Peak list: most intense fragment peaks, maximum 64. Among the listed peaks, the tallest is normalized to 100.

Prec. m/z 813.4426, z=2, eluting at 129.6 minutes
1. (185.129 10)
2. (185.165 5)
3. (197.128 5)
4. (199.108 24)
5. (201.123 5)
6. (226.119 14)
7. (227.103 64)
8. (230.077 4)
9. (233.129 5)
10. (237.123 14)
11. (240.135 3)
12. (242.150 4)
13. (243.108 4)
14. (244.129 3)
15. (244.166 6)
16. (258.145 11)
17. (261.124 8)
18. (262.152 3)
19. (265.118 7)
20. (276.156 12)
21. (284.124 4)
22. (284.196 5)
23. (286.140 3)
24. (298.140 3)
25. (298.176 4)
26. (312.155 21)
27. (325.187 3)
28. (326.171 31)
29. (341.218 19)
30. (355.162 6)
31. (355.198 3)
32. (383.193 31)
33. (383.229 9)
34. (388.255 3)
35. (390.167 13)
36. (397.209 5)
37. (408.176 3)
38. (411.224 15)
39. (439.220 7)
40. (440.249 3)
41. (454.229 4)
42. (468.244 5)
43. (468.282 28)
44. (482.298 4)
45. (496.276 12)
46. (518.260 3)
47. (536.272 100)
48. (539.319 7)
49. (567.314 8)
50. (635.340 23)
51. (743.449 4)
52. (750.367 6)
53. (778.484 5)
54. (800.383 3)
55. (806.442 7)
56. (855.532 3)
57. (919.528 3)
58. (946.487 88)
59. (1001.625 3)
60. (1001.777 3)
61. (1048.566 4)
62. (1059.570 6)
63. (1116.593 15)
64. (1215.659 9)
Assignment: IAPEVGIPVDVPYEK [0.99]
Modified residues: none
Chemical formula: C76H120N16O23
Calculated mass: 1624.8712 Da
Precursor mass error: -0.4 ppm
Explained intensity: 73%
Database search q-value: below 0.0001
Protein: UvrABC system protein A (uvrA2, Q8KF05)
Residues: 329-343
Precursor neutral mass: 1624.871 Da
Ions assigned:
1. (185.129 10) b2
2. (185.165 5) ?
3. (197.128 5) PV internal
4. (199.108 24) PE-CO internal
5. (201.123 5) ?
6. (226.119 14) ?
7. (227.103 64) PE internal
8. (230.077 4) ?
9. (233.129 5) PY-CO internal
10. (237.123 14) ?
11. (240.135 3) ?
12. (242.150 4) ?
13. (243.108 4) ?
14. (244.129 3) ?
15. (244.166 6) ?
16. (258.145 11) y2-H2O
17. (261.124 8) PY internal
18. (262.152 3) ?
19. (265.118 7) ?
20. (276.156 12) y2
21. (284.124 4) ?
22. (284.196 5) ?
23. (286.140 3) EVG internal
24. (298.140 3) APE internal
25. (298.176 4) ?
26. (312.155 21) PVD internal
27. (325.187 3) ?
28. (326.171 31) PEV internal
29. (341.218 19) ?
30. (355.162 6) ?
31. (355.198 3) ?
32. (383.193 31) PEVG internal
33. (383.229 9) a4
34. (388.255 3) ?
35. (390.167 13) PYE internal
36. (397.209 5) APEV internal
37. (408.176 3) ?
38. (411.224 15) b4
39. (439.220 7) y3
40. (440.249 3) ?
41. (454.229 4) ?
42. (468.244 5) ?
43. (468.282 28) ?
44. (482.298 4) ?
45. (496.276 12) PEVGI internal
46. (518.260 3) y4-H2O
47. (536.272 100) y4
48. (539.319 7) a6
49. (567.314 8) b6
50. (635.340 23) y5
51. (743.449 4) ?
52. (750.367 6) y6
53. (778.484 5) ?
54. (800.383 3) ?
55. (806.442 7) ?
56. (855.532 3) ?
57. (919.528 3) ?
58. (946.487 88) y8
59. (1001.625 3) ?
60. (1001.777 3) ?
61. (1048.566 4) ?
62. (1059.570 6) y9
63. (1116.593 15) y10
64. (1215.659 9) y11

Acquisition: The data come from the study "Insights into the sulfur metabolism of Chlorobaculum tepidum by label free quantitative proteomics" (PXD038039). The sample was prepared from Chlorobaculum tepidum TLS. Sample details: material: whole cell lysate; time: 20 hours post incubation. The digest was prepared with trypsin. Fragmentation | HCD.